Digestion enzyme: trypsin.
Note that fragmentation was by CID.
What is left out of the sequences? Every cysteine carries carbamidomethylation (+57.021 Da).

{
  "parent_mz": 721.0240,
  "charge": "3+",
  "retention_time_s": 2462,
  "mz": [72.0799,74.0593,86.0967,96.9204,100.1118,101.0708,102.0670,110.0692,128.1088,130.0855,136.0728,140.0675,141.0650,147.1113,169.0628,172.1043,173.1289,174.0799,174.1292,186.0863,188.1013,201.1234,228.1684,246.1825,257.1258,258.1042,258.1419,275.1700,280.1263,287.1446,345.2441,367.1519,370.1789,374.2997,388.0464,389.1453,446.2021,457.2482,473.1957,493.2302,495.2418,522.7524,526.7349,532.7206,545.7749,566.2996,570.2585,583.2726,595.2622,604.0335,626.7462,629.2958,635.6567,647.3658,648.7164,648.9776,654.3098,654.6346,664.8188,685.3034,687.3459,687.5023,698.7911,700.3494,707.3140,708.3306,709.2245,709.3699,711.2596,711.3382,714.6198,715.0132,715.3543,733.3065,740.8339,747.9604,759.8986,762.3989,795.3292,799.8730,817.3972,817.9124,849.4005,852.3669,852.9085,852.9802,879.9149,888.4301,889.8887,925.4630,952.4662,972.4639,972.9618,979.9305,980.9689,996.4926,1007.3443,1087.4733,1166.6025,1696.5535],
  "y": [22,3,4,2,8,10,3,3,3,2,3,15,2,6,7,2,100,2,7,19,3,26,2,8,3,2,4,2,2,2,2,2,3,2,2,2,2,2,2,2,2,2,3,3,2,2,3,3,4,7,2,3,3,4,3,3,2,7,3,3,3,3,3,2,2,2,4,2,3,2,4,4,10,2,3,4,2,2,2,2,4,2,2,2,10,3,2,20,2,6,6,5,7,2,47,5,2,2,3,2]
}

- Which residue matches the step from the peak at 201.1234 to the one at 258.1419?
  The distance between the peaks is 57.0185, which fits the residue mass of glycine (G), 57.0215.

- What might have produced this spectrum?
  TVGQAADTNHGIAYDSNTVVK [0.99]

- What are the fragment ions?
    72.08 V immonium
  74.06 y_1(2+)
  86.10 L/I immonium
  101.07 Q immonium
  110.07 H immonium
  130.09 y_1-NH3
  136.07 Y immonium
  147.11 y_1
  173.13 y_3(2+)
  186.09 internal-GQ
  201.12 b_2
  228.17 y_2-H2O
  246.18 y_2
  257.13 internal-GQA
  258.14 b_3
  345.24 y_3
  457.25 b_5
  526.73 b_11(2+)
  583.27 b_12(2+)
  647.37 y_6
  700.35 y_13-H2O(2+)
  709.37 y_13(2+)
  715.01 p-H2O(3+)
  715.35 p-NH3(3+)
  762.40 y_7
  817.40 y_15(2+)
  852.91 y_16(2+)
  879.91 y_17-NH3(2+)
  888.43 y_17(2+)
  925.46 y_8
  952.47 y_18(2+)
  972.46 y_19-NH3(2+)
  972.96 y_19-NH3(2+)+i
  980.97 y_19(2+)
  996.49 y_9
  1166.60 y_11

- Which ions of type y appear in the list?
  y1, y2, y3, y6, y7, y8, y9, y11, y13, y15, y16, y17, y18 and y19.

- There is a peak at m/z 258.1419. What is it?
  m/z 258.1419 represents b_3, namely the first 3 residues (TVG), charge 1+.